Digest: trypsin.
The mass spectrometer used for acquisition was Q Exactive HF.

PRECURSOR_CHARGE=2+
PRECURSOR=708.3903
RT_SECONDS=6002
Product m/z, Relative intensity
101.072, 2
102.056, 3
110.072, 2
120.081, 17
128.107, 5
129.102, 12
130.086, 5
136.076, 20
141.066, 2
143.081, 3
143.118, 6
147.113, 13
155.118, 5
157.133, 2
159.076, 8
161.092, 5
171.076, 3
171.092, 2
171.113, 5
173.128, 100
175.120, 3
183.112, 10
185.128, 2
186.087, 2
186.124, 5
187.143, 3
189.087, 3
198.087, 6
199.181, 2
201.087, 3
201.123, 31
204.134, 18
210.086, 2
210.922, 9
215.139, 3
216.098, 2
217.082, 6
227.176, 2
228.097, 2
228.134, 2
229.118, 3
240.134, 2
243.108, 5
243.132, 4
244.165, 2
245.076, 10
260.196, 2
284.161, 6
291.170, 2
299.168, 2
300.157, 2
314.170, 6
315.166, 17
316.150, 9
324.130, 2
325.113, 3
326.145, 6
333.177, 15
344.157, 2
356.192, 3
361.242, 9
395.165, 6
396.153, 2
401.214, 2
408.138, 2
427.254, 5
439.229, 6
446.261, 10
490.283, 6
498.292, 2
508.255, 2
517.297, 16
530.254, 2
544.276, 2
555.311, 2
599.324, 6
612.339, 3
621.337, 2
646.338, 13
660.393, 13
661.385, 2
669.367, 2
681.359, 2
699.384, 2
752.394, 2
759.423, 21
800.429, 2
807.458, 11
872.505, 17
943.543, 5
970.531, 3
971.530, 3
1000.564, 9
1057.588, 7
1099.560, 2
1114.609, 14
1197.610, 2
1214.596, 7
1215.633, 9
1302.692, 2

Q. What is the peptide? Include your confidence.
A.
#1 ISTGGGALLEAIEGK (99%)

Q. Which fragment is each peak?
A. {"immonium E": 102.056, "y_1-H2O": 129.102, "y_1-NH3": 130.086, "internal TG-H2O": 141.066, "y_1": 147.113, "internal AL-CO": 157.133, "internal TG": 159.076, "internal ST-CO": 161.092, "internal ST-H2O": 171.076, "a_2": 173.128, "b_2-H2O": 183.112, "internal AL": 185.128, "internal GGA": 186.087, "y_2-H2O": 186.124, "internal ST": 189.087, "internal TGG-H2O": 198.087, "internal LL-CO": 199.181, "internal EA": 201.087, "b_2": 201.123, "y_2": 204.134, "internal LE-CO": 215.139, "internal TGG": 216.098, "internal LL": 227.176, "internal GGGA": 243.108, "internal LE": 243.132, "b_3-H2O": 284.161, "internal GGAL": 299.168, "internal IEG": 300.157, "internal LEA": 314.170, "y_3-H2O": 315.166, "y_3-NH3": 316.150, "y_3": 333.177, "internal ALLE": 427.254, "y_4": 446.261, "y_5": 517.297, "b_7": 544.276, "y_13-H2O(2+)": 599.324, "y_6": 646.338, "p-H2O(2+)": 699.384, "y_7": 759.423, "y_8": 872.505, "y_9": 943.543, "y_10": 1000.564, "y_11": 1057.588, "y_12": 1114.609, "y_14": 1302.692}